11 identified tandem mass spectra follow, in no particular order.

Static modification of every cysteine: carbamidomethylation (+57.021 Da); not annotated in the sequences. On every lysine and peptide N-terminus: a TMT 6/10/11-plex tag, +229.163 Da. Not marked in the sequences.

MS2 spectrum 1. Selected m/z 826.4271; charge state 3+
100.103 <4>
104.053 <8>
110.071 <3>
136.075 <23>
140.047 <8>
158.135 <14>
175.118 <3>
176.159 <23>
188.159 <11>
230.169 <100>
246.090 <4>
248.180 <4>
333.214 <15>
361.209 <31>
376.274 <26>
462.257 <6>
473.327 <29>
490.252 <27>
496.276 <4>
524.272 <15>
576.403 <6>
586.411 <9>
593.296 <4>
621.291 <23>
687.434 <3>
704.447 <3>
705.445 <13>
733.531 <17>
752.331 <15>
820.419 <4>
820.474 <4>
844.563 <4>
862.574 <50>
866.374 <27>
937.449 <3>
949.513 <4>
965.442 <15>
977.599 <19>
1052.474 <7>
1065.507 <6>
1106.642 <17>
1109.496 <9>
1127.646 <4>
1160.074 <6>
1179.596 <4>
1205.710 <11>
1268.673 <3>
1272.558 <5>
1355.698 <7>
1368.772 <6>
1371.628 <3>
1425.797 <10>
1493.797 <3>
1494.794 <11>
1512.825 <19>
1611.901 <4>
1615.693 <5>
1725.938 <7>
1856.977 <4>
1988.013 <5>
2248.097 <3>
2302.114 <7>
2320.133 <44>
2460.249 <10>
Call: MEMMNVSGYVEDEKK
Estimated confidence: firm
Chemical formula: C98[13C]12H180N21[15N]3O33S3; Mass error: -1.0 ppm; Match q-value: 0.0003
Ion assignments: {"imm M": 104.053, "imm Y": 136.075, "tag ion": 230.169, "MN internal": 246.090, "a1": 333.214, "b1": 361.209, "y1": 376.274, "a2": 462.257, "b2": 490.252, "a3": 593.296, "b3": 621.291, "y2": 733.531, "b4": 752.331, "precursor-H2O+++": 820.419, "y3-H2O": 844.563, "y3": 862.574, "b5": 866.374, "a6": 937.449, "b6": 965.442, "y4": 977.599, "b7": 1052.474, "y5": 1106.642, "b8": 1109.496, "y6": 1205.710, "b9": 1272.558, "y7": 1368.772, "b10": 1371.628, "y8": 1425.797, "y9": 1512.825, "y10": 1611.901, "b12": 1615.693, "y11": 1725.938, "y12": 1856.977, "y13": 1988.013}

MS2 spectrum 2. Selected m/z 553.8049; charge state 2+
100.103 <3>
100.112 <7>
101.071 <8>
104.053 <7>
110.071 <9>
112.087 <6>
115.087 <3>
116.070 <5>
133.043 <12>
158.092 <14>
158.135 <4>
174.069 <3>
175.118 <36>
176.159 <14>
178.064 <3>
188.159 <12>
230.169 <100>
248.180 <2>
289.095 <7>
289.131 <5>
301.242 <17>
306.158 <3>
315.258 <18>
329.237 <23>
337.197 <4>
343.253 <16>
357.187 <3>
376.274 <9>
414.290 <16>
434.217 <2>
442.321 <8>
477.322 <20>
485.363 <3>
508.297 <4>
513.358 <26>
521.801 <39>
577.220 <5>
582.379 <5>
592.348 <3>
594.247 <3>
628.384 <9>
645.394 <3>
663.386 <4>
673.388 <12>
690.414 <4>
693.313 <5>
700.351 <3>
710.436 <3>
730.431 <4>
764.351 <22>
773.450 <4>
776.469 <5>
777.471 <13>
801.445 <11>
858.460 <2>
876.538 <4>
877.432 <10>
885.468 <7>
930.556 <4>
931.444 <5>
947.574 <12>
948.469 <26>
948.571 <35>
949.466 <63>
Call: IAVCQMR
Estimated confidence: firm
Chemical formula: C43[13C]4H84N13[15N]O12S2; Mass error: +1.2 ppm; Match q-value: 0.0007
Ion assignments: {"imm Q": 101.071, "imm M": 104.053, "imm R-NH3": 112.087, "imm C(cam)": 133.043, "y1-NH3": 158.092, "y1": 175.118, "tag ion": 230.169, "y2-NH3": 289.131, "y2": 306.158, "a1": 315.258, "b1": 343.253, "b2": 414.290, "y3": 434.217, "a3": 485.363, "b3": 513.358, "y4-NH3": 577.220, "y4": 594.247, "a4": 645.394, "b4": 673.388, "y5": 693.313, "y6": 764.351, "a5": 773.450, "b5": 801.445}

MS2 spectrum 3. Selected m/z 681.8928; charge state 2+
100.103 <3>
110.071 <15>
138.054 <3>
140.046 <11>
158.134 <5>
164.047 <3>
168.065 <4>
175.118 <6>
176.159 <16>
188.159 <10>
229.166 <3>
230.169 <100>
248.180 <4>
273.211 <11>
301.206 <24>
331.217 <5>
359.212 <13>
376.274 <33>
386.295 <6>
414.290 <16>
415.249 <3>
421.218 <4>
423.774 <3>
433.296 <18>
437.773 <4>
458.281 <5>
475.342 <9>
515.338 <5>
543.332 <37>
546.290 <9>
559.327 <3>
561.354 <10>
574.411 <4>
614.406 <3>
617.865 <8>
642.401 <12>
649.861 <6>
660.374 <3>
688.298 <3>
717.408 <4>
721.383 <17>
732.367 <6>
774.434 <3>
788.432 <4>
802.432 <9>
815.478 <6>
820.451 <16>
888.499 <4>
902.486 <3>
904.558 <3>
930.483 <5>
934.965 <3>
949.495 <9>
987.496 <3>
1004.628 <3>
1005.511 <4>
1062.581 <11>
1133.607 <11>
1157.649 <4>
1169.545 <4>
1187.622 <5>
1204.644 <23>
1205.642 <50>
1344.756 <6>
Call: ALEVCQGK
Estimated confidence: firm
Chemical formula: C53[13C]8H105N13[15N]2O17S; Mass error: -2.4 ppm; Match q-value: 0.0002
Ion assignments: {"tag ion": 230.169, "a1": 273.211, "b1": 301.206, "y1": 376.274, "a2": 386.295, "b2": 414.290, "y2": 433.296, "a3": 515.338, "b3": 543.332, "y3": 561.354, "a4": 614.406, "b4": 642.401, "y4": 721.383, "a5": 774.434, "b5": 802.432, "y5": 820.451, "b6": 930.483, "y6": 949.495, "y7": 1062.581}

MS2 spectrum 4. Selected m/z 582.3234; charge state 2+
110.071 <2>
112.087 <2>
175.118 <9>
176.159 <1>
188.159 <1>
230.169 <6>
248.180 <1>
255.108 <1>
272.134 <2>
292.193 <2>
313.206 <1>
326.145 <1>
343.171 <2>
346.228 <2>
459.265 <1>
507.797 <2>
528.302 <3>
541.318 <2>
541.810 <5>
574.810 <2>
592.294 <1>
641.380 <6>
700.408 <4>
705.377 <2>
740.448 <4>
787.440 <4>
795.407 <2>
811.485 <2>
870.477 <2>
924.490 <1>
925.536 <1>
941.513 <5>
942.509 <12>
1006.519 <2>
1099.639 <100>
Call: M(ox)SQLVANR
Estimated confidence: good
Chemical formula: C45[13C]4H87N14[15N]O15S; Mass error: -0.8 ppm; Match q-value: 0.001
Ion assignments: {"imm R-NH3": 112.087, "y1": 175.118, "tag ion": 230.169, "y2-NH3": 272.134, "y3-NH3": 343.171, "y4": 459.265, "b3": 592.294, "b4-CH4SO": 641.380, "y6": 700.408, "b4": 705.377, "b5-CH4SO": 740.448, "y7": 787.440, "b6-CH4SO": 811.485}

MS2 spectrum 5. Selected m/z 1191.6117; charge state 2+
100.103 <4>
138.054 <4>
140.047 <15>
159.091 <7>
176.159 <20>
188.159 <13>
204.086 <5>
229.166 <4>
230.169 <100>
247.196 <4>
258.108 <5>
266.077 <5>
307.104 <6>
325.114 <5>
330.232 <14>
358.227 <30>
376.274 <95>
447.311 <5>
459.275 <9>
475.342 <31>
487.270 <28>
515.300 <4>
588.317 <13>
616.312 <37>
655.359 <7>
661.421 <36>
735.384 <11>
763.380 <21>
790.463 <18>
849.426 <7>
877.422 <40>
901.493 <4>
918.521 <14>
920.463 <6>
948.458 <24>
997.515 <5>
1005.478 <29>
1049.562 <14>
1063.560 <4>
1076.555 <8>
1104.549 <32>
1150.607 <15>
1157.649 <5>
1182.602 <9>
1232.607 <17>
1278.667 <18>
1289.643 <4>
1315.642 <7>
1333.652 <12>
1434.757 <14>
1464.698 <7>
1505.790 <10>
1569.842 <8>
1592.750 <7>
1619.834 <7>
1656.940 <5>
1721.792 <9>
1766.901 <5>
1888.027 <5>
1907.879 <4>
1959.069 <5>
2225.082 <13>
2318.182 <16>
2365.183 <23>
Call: QEEFNAGVQTMQEWVK
Estimated confidence: firm
Chemical formula: C100[13C]8H166N24[15N]2O32S; Mass error: -0.1 ppm; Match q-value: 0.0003
Ion assignments: {"imm W": 159.091, "tag ion": 230.169, "QE internal": 258.108, "a1": 330.232, "b1": 358.227, "y1": 376.274, "a2": 459.275, "y2": 475.342, "b2": 487.270, "a3": 588.317, "b3": 616.312, "y3": 661.421, "a4": 735.384, "b4": 763.380, "y4": 790.463, "a5": 849.426, "b5": 877.422, "y5-NH3": 901.493, "y5": 918.521, "a6": 920.463, "b6": 948.458, "b7": 1005.478, "y6": 1049.562, "a8": 1076.555, "b8": 1104.549, "y7": 1150.607, "precursor-H2O++": 1182.602, "b9": 1232.607, "y8": 1278.667, "b10-H2O": 1315.642, "b10": 1333.652, "y10": 1434.757, "b11": 1464.698, "y11": 1505.790, "b12": 1592.750, "y12": 1619.834, "b13": 1721.792, "y13": 1766.901, "b14": 1907.879}

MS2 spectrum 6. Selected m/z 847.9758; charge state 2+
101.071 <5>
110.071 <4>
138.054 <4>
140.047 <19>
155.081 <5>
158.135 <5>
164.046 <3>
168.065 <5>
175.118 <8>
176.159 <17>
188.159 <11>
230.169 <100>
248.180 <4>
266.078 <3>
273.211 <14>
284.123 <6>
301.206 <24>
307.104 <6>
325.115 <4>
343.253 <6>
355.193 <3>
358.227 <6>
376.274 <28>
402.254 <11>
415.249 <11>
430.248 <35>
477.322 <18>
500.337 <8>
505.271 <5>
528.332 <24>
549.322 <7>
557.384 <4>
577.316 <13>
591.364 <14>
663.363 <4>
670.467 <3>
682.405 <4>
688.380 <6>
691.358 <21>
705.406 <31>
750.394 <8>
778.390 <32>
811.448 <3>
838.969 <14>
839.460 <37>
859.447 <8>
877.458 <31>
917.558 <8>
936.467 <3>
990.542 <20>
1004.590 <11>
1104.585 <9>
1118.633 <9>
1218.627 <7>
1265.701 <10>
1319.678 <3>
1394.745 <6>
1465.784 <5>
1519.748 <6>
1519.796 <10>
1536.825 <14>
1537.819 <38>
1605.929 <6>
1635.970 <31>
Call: AEFNSVINNTK
Estimated confidence: firm
Chemical formula: C69[13C]8H125N17[15N]2O23; Mass error: -2.0 ppm; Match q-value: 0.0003
Ion assignments: {"tag ion": 230.169, "a1": 273.211, "b1": 301.206, "y1": 376.274, "a2": 402.254, "b2": 430.248, "y2": 477.322, "a3": 549.322, "b3": 577.316, "y3": 591.364, "a4": 663.363, "y4-NH3": 688.380, "b4": 691.358, "y4": 705.406, "a5": 750.394, "b5": 778.390, "precursor-H2O++": 838.969, "precursor-NH3++": 839.460, "b6-H2O": 859.447, "b6": 877.458, "y6": 917.558, "b7": 990.542, "y7": 1004.590, "b8": 1104.585, "y8": 1118.633, "b9": 1218.627, "y9": 1265.701, "b10": 1319.678, "y10": 1394.745}

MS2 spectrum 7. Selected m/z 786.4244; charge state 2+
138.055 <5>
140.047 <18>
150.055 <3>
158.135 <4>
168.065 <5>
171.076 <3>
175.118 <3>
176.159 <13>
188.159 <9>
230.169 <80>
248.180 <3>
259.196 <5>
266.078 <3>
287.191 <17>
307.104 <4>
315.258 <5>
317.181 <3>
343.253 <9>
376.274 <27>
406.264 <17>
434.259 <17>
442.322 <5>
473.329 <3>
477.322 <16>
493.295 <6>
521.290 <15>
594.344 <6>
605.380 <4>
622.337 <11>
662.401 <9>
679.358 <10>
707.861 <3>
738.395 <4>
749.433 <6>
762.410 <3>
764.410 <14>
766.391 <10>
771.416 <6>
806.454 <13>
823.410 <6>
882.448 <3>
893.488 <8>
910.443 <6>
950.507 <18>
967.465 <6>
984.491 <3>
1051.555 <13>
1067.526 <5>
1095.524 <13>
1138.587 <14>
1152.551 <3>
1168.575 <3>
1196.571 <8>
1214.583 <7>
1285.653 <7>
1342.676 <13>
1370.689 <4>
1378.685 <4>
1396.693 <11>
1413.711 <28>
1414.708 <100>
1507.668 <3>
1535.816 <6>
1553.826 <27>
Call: GFSTGSGSGQTK
Estimated confidence: firm
Chemical formula: C61[13C]8H112N16[15N]2O23; Mass error: -0.9 ppm; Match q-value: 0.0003
Ion assignments: {"tag ion": 230.169, "a1": 259.196, "b1": 287.191, "y1": 376.274, "a2": 406.264, "b2": 434.259, "y2": 477.322, "a3": 493.295, "b3": 521.290, "a4": 594.344, "y3": 605.380, "b4": 622.337, "y4": 662.401, "b5": 679.358, "a6": 738.395, "y5": 749.433, "b6": 766.391, "y6": 806.454, "b7": 823.410, "a8": 882.448, "y7": 893.488, "b8": 910.443, "y8": 950.507, "b9": 967.465, "y9": 1051.555, "a10": 1067.526, "b10": 1095.524, "y10": 1138.587, "a11": 1168.575, "b11": 1196.571, "y11": 1285.653}

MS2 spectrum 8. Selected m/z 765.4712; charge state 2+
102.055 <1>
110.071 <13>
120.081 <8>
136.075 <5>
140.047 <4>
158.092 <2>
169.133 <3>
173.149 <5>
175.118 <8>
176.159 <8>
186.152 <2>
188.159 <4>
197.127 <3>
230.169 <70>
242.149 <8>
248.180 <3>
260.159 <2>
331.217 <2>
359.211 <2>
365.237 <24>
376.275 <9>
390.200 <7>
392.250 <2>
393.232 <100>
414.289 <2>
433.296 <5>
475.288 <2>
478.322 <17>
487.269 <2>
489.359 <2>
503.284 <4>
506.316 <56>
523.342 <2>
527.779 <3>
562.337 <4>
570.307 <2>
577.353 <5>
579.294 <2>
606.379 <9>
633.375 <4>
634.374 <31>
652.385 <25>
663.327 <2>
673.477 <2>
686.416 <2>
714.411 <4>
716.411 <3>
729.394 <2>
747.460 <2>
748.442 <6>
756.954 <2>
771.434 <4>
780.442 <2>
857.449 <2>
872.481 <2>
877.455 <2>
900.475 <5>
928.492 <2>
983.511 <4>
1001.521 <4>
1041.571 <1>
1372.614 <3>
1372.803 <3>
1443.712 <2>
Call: EQLEQALLK
Estimated confidence: good
Chemical formula: C63[13C]8H122N14[15N]2O20; Mass error: +3.1 ppm; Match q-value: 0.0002
Ion assignments: {"imm E": 102.055, "tag ion": 230.169, "a1": 331.217, "b1": 359.211, "y1": 376.275, "b2": 487.269, "y2": 489.359, "y8-H2O++": 577.353, "y4": 673.477, "b4": 729.394, "precursor-NH3++": 756.954, "b5": 857.449, "b6": 928.492, "b7": 1041.571}

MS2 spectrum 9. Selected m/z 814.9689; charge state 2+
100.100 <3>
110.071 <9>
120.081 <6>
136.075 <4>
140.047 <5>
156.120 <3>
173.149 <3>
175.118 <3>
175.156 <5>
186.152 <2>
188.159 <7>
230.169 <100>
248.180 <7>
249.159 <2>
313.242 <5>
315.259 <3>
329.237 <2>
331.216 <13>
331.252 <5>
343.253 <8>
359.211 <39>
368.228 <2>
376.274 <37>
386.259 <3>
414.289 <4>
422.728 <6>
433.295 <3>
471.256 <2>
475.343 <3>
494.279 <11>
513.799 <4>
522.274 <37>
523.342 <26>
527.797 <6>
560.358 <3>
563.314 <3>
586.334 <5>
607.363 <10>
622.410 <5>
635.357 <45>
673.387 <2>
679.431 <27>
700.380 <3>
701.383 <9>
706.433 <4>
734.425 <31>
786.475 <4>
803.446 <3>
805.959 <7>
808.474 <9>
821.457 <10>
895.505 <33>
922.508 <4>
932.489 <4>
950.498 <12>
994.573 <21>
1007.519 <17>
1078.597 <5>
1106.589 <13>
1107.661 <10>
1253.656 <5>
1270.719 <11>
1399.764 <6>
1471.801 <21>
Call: EYLVSEGVFK
Estimated confidence: firm
Chemical formula: C71[13C]8H123N13[15N]2O21; Mass error: +0.3 ppm; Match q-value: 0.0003
Ion assignments: {"imm F": 120.081, "imm Y": 136.075, "tag ion": 230.169, "a1": 331.216, "b1": 359.211, "y1": 376.274, "a2": 494.279, "b2": 522.274, "y2": 523.342, "a3": 607.363, "y3": 622.410, "b3": 635.357, "y4": 679.431, "a4": 706.433, "b4": 734.425, "b5-H2O": 803.446, "precursor-H2O++": 805.959, "y5": 808.474, "b5": 821.457, "y6": 895.505, "a6": 922.508, "b6-H2O": 932.489, "b6": 950.498, "y7": 994.573, "b7": 1007.519, "a8": 1078.597, "b8": 1106.589, "y8": 1107.661, "b9": 1253.656, "y9": 1270.719}

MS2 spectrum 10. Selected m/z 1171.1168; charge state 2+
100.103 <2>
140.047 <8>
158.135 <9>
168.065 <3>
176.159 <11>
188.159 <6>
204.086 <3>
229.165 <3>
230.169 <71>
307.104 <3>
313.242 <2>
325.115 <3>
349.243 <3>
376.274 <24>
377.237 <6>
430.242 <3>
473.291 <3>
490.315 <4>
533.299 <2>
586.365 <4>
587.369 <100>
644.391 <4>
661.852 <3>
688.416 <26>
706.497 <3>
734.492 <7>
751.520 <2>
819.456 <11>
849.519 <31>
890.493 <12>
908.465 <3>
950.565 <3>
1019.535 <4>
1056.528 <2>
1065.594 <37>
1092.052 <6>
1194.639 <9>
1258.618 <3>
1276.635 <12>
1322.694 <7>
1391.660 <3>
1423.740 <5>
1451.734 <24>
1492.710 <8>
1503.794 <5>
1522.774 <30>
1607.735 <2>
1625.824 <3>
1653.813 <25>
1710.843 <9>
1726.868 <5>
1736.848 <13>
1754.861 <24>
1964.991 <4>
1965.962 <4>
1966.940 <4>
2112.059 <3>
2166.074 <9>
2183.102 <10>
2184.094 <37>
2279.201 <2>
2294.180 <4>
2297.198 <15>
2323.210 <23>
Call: FKDTDEQEAMTPNK
Estimated confidence: firm
Chemical formula: C93[13C]12H168N21[15N]3O33S; Mass error: -2.1 ppm; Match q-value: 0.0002
Ion assignments: {"tag ion": 230.169, "a1": 349.243, "y1": 376.274, "b1": 377.237, "y2-NH3": 473.291, "y2": 490.315, "y3": 587.369, "b7++": 661.852, "y4": 688.416, "a2": 706.497, "b2": 734.492, "y5": 819.456, "b3": 849.519, "y6": 890.493, "b4": 950.565, "y7": 1019.535, "b5": 1065.594, "b6": 1194.639, "y9-H2O": 1258.618, "y9": 1276.635, "b7": 1322.694, "y10": 1391.660, "a8": 1423.740, "b8": 1451.734, "y11": 1492.710, "b9": 1522.774, "y12": 1607.735, "a10": 1625.824, "b10": 1653.813, "a11": 1726.868, "b11-H2O": 1736.848, "b11": 1754.861, "y13": 1964.991, "b13": 1965.962}

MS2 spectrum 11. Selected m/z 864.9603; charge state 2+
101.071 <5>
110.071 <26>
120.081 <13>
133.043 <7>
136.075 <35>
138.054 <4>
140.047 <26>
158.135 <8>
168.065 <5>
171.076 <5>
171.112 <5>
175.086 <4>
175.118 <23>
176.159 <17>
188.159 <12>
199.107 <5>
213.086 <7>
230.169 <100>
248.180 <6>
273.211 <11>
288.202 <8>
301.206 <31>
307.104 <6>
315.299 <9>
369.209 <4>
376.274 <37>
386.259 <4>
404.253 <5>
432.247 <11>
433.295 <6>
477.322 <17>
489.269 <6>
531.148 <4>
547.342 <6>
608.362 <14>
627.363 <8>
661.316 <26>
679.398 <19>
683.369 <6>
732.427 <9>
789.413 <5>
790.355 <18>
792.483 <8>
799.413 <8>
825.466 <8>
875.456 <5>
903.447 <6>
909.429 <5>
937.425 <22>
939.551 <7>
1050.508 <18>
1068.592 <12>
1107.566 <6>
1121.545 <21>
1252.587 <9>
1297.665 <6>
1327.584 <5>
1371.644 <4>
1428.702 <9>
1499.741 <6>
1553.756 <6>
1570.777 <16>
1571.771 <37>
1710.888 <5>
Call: AMGGDEFIAMTK
Estimated confidence: firm
Chemical formula: C70[13C]8H127N15[15N]2O22S2; Mass error: +4.0 ppm; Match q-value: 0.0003
Ion assignments: {"imm F": 120.081, "tag ion": 230.169, "a1": 273.211, "b1": 301.206, "y1": 376.274, "a2": 404.253, "b2": 432.247, "y2": 477.322, "b3": 489.269, "y3": 608.362, "b5": 661.316, "y4": 679.398, "b6": 790.355, "y5": 792.483, "a7": 909.429, "b7": 937.425, "y6": 939.551, "b8": 1050.508, "y7": 1068.592, "b9": 1121.545, "b10": 1252.587, "y10": 1297.665, "y11": 1428.702}

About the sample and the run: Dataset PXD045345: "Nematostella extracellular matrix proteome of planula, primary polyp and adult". Taxon: Nematostella vectensis. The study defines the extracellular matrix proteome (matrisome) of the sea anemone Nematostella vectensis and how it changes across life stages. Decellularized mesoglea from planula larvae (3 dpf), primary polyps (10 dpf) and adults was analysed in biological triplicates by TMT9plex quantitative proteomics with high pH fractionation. The protease here was trypsin. MS instrument: Q Exactive.